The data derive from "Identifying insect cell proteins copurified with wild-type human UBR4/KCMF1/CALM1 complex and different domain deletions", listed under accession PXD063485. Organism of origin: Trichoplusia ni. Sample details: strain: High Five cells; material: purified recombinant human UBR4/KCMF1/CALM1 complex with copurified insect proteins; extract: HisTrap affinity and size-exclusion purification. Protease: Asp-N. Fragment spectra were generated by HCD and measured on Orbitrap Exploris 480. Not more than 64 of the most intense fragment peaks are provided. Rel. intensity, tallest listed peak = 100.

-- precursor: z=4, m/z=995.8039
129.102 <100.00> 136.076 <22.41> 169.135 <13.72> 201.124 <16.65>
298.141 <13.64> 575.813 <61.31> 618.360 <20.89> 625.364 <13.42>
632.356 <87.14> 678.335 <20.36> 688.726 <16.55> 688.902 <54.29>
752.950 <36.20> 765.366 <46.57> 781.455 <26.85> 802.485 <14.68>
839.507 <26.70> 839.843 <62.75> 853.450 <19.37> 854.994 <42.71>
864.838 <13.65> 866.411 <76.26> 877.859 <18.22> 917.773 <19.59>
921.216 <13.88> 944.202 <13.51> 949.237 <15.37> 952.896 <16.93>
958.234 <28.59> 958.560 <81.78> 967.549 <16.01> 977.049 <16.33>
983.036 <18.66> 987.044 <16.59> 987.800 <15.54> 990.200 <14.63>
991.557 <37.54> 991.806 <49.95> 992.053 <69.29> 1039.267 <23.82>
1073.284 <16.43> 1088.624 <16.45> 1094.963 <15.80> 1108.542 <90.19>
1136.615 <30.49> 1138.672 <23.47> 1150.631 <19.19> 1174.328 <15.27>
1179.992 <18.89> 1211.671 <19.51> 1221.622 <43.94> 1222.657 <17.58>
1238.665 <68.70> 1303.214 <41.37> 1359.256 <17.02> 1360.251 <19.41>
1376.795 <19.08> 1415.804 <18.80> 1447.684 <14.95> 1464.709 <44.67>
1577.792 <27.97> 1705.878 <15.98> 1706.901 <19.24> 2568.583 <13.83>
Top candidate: DSLKQKAEHLIIKGFPEKIVKLNELLETSNFQNR, probability 90%
Mods: none
Intensity explained: 67%
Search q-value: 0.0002
Protein match: Proteasome activator complex subunit 3 isoform X1 (LOC113498463, A0A7E5W0X8)
Position in protein: 19-52
Organism: Trichoplusia ni
Measured neutral mass: 3979.186 Da
Fragment matches: 201.124 -> internal-SL | 298.141 -> b3-18 | 575.813 -> b10(2+) | 632.356 -> b11(2+) | 678.335 -> y5 | 688.902 -> b12(2+) | 752.950 -> b13(2+) | 765.366 -> y6 | 781.455 -> b14(2+) | 839.507 -> b22(3+) | 839.843 -> b22(3+) iso1 | 853.450 -> y14(2+) | 854.994 -> b15(2+) | 866.411 -> y7 | 944.202 -> y24(3+) | 958.234 -> b25(3+) | 958.560 -> b25(3+) iso1 | 991.557 -> precursor-17(4+) | 991.806 -> precursor-17(4+) iso1 | 992.053 -> precursor-17(4+) iso2 | 1088.624 -> b19(2+) | 1108.542 -> y9 | 1136.615 -> y19(2+) | 1150.631 -> b10 | 1221.622 -> y10 | 1238.665 -> y21(2+) | 1359.256 -> y23(2+) | 1376.795 -> b12 | 1415.804 -> y24(2+) | 1447.684 -> y12-17 | 1464.709 -> y12 | 1577.792 -> y13 | 1705.878 -> y14